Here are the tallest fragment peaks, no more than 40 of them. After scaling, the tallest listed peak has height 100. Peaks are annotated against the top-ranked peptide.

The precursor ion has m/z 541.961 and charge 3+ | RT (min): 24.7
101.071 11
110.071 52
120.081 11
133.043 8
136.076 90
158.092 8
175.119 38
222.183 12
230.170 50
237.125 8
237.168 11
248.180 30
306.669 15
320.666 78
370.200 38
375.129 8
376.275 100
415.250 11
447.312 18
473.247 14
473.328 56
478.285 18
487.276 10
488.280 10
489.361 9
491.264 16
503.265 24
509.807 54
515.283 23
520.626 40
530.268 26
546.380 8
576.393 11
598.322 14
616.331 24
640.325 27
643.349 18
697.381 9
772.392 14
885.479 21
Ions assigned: [(110.071, "imm. H"), (158.092, "y1-NH3"), (175.119, "y1"), (230.170, "cleaved tag"), (237.125, "y5^2"), (320.666, "b4^2"), (370.200, "b5^2"), (473.247, "y5"), (491.264, "b7^2"), (503.265, "b3"), (530.268, "y6"), (640.325, "b4"), (643.349, "y7"), (772.392, "y8"), (885.479, "y9")]
Best hit: (tmt)-SADHVLELGPGSGR (confident, 99%)
Mods: a TMT 6/10/11-plex tag on the N-terminus
Backbone bonds with an ion: 8 of 13
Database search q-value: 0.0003
Neutral mass: 1622.861 Da
Order not fixed by the main ion series: S1-D3, P10-G13

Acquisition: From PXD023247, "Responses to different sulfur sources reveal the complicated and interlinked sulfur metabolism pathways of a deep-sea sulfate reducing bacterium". The biological source of the sample is Oceanidesulfovibrio marinus. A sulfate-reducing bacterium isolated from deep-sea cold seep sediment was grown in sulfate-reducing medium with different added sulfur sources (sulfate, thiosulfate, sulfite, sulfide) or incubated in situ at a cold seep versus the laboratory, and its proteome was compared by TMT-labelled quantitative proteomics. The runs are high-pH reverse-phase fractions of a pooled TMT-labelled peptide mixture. Proteins were proteolysed with trypsin. Instrument: Q Exactive Plus; fragmentation: HCD.